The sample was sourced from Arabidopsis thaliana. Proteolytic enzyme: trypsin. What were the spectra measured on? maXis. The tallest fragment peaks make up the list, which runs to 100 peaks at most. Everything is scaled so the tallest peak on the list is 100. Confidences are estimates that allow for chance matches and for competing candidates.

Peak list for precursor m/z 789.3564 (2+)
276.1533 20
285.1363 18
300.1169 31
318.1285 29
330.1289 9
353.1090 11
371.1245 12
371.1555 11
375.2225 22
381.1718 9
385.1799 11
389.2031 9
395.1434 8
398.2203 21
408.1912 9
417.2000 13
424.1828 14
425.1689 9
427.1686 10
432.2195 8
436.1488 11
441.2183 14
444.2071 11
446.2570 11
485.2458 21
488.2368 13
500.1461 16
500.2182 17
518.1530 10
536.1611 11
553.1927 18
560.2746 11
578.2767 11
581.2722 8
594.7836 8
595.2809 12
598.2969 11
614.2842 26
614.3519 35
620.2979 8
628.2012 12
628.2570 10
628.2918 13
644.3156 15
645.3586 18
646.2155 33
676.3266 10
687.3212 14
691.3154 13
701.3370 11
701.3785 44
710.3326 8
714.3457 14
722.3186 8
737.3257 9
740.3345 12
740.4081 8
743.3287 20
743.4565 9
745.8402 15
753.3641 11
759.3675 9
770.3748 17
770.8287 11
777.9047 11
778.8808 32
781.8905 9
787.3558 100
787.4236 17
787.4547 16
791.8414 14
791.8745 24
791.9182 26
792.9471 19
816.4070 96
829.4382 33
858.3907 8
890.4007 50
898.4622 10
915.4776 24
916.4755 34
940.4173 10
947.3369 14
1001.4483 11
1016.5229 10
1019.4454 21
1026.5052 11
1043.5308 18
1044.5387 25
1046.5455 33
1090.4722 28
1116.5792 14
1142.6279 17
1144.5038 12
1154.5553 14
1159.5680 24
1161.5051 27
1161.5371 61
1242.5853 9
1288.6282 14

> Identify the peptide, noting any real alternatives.
STEVAAEFEEHNSK, probability 99%

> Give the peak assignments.
890.4007 (y7+), 300.1169 (b3-H2O+), 318.1285 (b3+), 1090.4722 (y9+), 1161.5051 (y10+), 614.2842 (y5+), 485.2458 (y4+), 1019.4454 (y8+), 743.3287 (y6+), 745.8402 (y13++), 488.2368 (b5+), 417.2000 (b4+), 1144.5038 (y10-NH3+), 1001.4483 (y8-H2O+), 1242.5853 (y11-H2O+), 389.2031 (a4+), 737.3257 (y13-NH3++), 581.2722 (y10++)
Likely co-fragmented peptide: EGDSM[Oxidation]QVDSPAAVEK, 2+, precursor 789.85. Ions: 276.1533 (y2+), 375.2225 (y3+), 446.2570 (y4+), 536.1611 (b5+), 614.3519 (y6+), 701.3785 (y7+), 816.4070 (y8+), 915.4776 (y9+), 1043.5308 (y10+)